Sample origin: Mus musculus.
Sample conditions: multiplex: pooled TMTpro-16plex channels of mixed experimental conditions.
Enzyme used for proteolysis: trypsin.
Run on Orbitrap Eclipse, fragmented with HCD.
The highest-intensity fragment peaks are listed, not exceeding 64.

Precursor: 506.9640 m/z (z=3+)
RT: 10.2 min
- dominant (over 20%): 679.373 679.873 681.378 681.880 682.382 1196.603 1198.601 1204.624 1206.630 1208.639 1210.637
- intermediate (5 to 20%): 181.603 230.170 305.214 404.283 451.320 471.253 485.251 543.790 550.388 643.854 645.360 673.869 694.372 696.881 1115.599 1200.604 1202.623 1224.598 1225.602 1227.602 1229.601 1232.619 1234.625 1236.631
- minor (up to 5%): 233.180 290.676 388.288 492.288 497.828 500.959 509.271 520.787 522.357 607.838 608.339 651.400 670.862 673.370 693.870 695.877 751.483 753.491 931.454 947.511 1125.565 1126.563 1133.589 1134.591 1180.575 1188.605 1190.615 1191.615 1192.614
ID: unknown
Measured neutral mass: 1517.870 Da